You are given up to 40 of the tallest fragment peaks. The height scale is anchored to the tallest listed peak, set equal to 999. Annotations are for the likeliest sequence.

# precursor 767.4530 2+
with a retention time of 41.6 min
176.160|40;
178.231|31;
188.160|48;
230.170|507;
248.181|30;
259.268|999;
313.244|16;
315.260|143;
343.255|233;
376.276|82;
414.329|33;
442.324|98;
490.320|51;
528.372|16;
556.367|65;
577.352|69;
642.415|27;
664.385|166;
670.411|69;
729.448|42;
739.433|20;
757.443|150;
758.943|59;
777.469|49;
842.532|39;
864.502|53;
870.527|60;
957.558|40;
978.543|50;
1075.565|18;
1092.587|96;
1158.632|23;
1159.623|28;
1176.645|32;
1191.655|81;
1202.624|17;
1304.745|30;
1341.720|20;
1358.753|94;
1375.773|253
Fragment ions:
376.276  y1
490.320  y2
577.352  y3
664.385  y4
777.469  y5
864.502  y6
978.543  y7
1092.587  y8
1191.655  y9
343.255  b1
442.324  b2
556.367  b3
670.411  b4
757.443  b5
870.527  b6
957.558  b7
1158.632  b9
1075.565  y8-NH3
739.433  b5-H2O
315.260  a1
414.329  a2
528.372  a3
642.415  a4
729.448  a5
842.532  a6
758.943  prec-NH3++
230.170  cleaved tag
Possible identities:
#1 (+229.16)-LVNNSISSNK(+229.16): 99%
Modified residues: a TMT 6/10/11-plex tag on the N-terminus and a TMT 6/10/11-plex tag on K10; Elemental formula: C60[13C]8H118N16[15N]2O21; Monoisotopic mass: 1532.8928 Da; Mass error: -0.9 ppm; Backbone bonds with an ion: 9 of 9; Protein: Putative teichuronic acid biosynthesis glycosyltransferase TuaG (tuaG, O32268); Residues: 205-214; Observed mass: 1532.891 Da

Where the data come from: Origin (species): Bacillus subtilis PY79. Experimental condition: strain: PY79; material: mature spores; extract: high pH reversed-phase peptide fraction; fraction: 6. The peptides result from digestion with trypsin. Which instrument? Orbitrap Fusion.